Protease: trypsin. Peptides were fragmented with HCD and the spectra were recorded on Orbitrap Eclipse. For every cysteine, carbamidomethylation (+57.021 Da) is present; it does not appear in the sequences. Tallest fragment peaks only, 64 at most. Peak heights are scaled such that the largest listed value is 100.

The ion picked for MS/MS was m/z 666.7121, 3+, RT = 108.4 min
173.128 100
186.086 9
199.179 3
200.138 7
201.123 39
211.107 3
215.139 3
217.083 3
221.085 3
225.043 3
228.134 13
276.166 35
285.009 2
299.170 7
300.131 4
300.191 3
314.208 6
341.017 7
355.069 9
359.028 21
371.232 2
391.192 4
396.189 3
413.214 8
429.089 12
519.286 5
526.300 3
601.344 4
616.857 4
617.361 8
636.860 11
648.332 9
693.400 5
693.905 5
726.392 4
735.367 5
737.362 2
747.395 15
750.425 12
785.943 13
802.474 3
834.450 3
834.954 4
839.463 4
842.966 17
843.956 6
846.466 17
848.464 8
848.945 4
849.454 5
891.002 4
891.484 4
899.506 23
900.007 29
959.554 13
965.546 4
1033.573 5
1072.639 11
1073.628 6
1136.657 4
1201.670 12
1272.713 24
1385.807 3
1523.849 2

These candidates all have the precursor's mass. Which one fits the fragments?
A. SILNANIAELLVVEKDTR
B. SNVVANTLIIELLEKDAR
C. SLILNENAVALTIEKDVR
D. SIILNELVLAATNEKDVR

Option A. Series b and y, matched ions: 20 for A, 0 for B, 4 for C and 4 for D.

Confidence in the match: very strong, 99%
Ions assigned: [(173.128, "a2"), (186.086, "internal-NA"), (200.138, "internal-LN-CO"), (201.123, "b2"), (217.083, "internal-DT"), (228.134, "internal-LN"), (276.166, "y2"), (299.170, "internal-LNA"), (300.131, "internal-NAN"), (314.208, "b3"), (391.192, "y3"), (413.214, "internal-LNAN"), (519.286, "y4"), (601.344, "y10^2+"), (636.860, "y11^2+"), (648.332, "y5"), (693.400, "y12^2+"), (693.905, "y12^2+ isotope"), (747.395, "y6"), (750.425, "y13^2+"), (785.943, "y14^2+"), (834.450, "y15-NH3^2+"), (834.954, "y15-NH3^2+ isotope"), (842.966, "y15^2+"), (846.466, "y7"), (891.002, "y16-NH3^2+"), (899.506, "y16^2+"), (900.007, "y16^2+ isotope"), (959.554, "y8"), (1072.639, "y9"), (1201.670, "y10"), (1272.713, "y11"), (1385.807, "y12")]